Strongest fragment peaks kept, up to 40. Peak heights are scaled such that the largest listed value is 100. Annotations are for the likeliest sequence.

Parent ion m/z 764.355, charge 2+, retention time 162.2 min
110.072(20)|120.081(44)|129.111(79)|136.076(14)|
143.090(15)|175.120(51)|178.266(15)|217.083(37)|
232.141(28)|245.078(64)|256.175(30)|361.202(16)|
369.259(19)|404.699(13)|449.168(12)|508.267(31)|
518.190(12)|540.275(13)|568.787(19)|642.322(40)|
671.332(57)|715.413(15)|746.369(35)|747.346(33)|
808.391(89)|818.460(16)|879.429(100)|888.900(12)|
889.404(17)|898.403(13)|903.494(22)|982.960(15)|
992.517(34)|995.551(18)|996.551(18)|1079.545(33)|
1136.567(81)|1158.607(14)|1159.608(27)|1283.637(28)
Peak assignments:
175.120: y1 +R
361.202: y2 +W
508.267: y3 +F
671.332: y4 +Y
808.391: y5 +H
879.429: y6 +A
992.517: y7 +L
1079.545: y8 +S
540.275: y8++
1136.567: y9 +G
568.787: y9++
1283.637: y10 +F
642.322: y10++
245.078: b2 +DE
449.168: b4 +FG
518.190: b5-H2O
217.083: a2
110.072: H immonium
120.081: F immonium
136.076: Y immonium
Top candidate: DEFGSLAHYFWR
Est. probability: 0.99
Runners-up: nothing close
PTMs: none
Formula: C73H94N18O19
Backbone bonds with an ion: 10 of 11
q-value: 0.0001
Protein match: DNA-3-methyladenine glycosylase I protein (tag, Q2KC10)
Protein's organism: Rhizobium etli
Stretches of unproven order: D1-E2

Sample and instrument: Sample origin: Rhizobium etli CFN 42. Recorded for this sample: strain: CFN42; material: free-living cells; setting: free-living culture; time: 6 h growth; medium: minimal medium with ammonium chloride and succinate. Proteolysis: trypsin. MS2 spectra: HCD, acquired on LTQ.